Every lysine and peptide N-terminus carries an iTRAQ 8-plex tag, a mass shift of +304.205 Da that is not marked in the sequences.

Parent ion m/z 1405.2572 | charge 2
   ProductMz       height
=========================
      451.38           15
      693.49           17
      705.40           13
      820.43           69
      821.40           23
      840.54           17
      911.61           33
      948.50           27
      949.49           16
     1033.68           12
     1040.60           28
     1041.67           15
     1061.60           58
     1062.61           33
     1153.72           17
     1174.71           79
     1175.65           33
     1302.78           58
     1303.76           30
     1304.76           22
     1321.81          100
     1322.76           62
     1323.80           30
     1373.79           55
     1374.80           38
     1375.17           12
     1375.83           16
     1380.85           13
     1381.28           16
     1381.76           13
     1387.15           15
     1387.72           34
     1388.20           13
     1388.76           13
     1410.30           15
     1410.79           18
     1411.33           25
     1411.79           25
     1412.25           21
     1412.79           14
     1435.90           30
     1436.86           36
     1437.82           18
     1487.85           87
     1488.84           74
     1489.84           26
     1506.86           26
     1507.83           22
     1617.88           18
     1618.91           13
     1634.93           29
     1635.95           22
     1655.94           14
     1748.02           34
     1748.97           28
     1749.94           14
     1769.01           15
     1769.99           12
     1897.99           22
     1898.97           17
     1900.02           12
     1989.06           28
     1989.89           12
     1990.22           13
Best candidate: GTLEDQIIQANPALEAFGNAK picked at isotope +1 - 90%
Mods: only the fixed ones; Molecular formula: C110[13C]14H202N32[15N]2O39; Calculated monoisotopic mass: 2807.5279 Da; Explained intensity: 74%; Cleavages seen: 14 of 20; Neutral mass: 2808.500 Da (M+1 peak); Residues whose order the peaks leave open: G1-E4, P12-A13, G18-A20
Peaks accounted for: [(1321.81, "y10"), (1487.85, "b11"), (1174.71, "b8"), (1488.84, "b11 M+1"), (820.43, "b5"), (1322.76, "y10 M+1"), (1302.78, "b9"), (1061.60, "b7"), (1373.79, "b10"), (1374.80, "b10 M+1"), (1748.02, "y14"), (1062.61, "b7 M+1"), (911.61, "y6"), (1175.65, "b8 M+1"), (1435.90, "y11"), (1634.93, "y13"), (1748.97, "y14 M+1"), (1989.06, "y16"), (1040.60, "y7"), (948.50, "b6"), (1506.86, "y12"), (821.40, "b5 M+1"), (1507.83, "y12 M+1"), (1635.95, "y13 M+1"), (1897.99, "b15"), (1617.88, "y13-NH3"), (840.54, "y5"), (693.49, "y4"), (1153.72, "y8"), (1898.97, "b15 M+1"), (949.49, "b6 M+1"), (451.38, "y1"), (1041.67, "y7 M+1"), (1769.01, "b14"), (1655.94, "b13"), (705.40, "b4"), (1618.91, "y13-NH3 M+1"), (1989.89, "y16 M+1"), (1033.68, "a7"), (1769.99, "b14 M+1")]

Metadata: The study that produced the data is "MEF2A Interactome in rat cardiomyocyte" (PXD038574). The sample is from Rattus norvegicus. Recorded for this sample: strain: Sprague Dawley; material: primary neonatal cardiomyocytes; treatment: anti-Flag immunoprecipitation; medium: DMEM/F12 with 10% fetal bovine serum; mixed conditions: 3 Flag-MEF2A transfected and 3 non-transfected control IPs. Proteolysis: trypsin. Fragmentation was carried out by CID, with Orbitrap Fusion as the instrument. Low-resolution MS/MS; allow 0.5 m/z on fragment masses.